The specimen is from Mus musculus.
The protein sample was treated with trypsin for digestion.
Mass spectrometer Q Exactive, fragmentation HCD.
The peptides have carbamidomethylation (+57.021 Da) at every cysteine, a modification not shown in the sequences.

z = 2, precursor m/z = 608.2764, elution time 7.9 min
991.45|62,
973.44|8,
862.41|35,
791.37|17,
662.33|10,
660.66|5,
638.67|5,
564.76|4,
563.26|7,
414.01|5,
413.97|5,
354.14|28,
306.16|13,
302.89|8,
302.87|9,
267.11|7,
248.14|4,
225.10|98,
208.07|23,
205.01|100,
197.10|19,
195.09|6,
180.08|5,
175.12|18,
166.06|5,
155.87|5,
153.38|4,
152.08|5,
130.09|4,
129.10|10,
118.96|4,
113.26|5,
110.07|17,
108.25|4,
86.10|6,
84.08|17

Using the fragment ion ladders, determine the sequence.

Precursor neutral mass is 1214.538 Da (m/z 608.2764, charge state 2+).

y series, C-terminal end first, starting from the mass of water plus a proton (19.018):
y1 175.12: +156.10 = R
y2 306.16: +131.04 = M
y4 563.26: +257.10 = a gap that may be A + W, or C(+57.02) + P, or E + Q (this step gives no order)
y5 662.33: +99.07 = V
y6 791.37: +129.04 = maybe E
y7 862.41: +71.04 = A
y8 991.45: +129.04 = E
Subtracting the last y ion from MH+: 224.10 = a gap that may be H + S (this step gives no order)

b fragments, read from the N-terminus, starting with one proton (1.007):
b2 225.10: +224.09 = a gap that may be H + S (this step gives no order)
b3 354.14: +129.04 = E

Together the steps give [gap 224.09]EA[gap 129.04]V[gap 257.10]MR, with each open stretch written as its mass.

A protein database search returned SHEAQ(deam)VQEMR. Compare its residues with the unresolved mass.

SH weighs 224.091, for the gap of 224.09.
Q(deam) weighs 129.043, for the gap of 129.04.
QE weighs 257.101, for the gap of 257.10.
Total: 1214.535 Da calculated, 1214.538 Da from the precursor.

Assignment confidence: 99%
Peaks accounted for: 110.07 [imm. H], 175.12 [y1], 197.10 [a2], 225.10 [b2], 267.11 [int. HE], 306.16 [y2], 354.14 [b3], 563.26 [y4], 564.76 [y9²⁺], 662.33 [y5], 791.37 [y6], 862.41 [y7], 973.44 [y8-H2O], 991.45 [y8]